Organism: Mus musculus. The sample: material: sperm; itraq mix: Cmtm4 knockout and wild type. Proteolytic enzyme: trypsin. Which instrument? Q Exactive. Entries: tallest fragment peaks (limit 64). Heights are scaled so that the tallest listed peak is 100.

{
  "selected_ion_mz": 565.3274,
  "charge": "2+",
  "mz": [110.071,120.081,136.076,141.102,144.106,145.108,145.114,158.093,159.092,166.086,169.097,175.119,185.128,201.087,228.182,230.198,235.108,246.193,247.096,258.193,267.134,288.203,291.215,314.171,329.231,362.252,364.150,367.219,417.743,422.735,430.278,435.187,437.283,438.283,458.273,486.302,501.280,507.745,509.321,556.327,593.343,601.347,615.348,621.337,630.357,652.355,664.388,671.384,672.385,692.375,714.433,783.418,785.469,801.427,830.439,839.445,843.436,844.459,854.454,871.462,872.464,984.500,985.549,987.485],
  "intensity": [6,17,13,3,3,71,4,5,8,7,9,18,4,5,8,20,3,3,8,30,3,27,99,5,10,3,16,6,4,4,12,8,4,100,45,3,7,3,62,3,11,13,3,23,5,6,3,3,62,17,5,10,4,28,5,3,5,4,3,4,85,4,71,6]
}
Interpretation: (itraq4)-IAEYAFK(itraq4) - 0.99
Modified residues: an iTRAQ 4-plex tag on the N-terminus and an iTRAQ 4-plex tag on K7; Chemical formula: C49[13C]6H84N10[15N]2O13; Share of listed intensity explained: 72%; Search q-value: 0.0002; Protein match: Isocitrate dehydrogenase [NAD] subunit gamma 1, mitochondrial (Idh3g, P70404); Residues: 200-206; Neutral mass: 1128.640 Da
Peak labels:
291.22  y1+ +K(itraq4)
438.28  y2+ +F
509.32  y3+ +A
672.39  y4+ +Y
801.43  y5+ +E
872.46  y6+ +A
258.19  b1+ +(itraq4)-I
329.23  b2+ +A
458.27  b3+ +E
621.34  b4+ +Y
692.38  b5+ +A
839.45  b6+ +F
783.42  y5-H2O+
854.45  y6-H2O+
230.20  a1+
430.28  a3+
593.34  a4+
556.33  precursor-H2O++
201.09  internal-AE
235.11  internal-YA
364.15  internal-AEY
435.19  internal-AEYA
120.08  imm. F
136.08  imm. Y
145.11  tag ion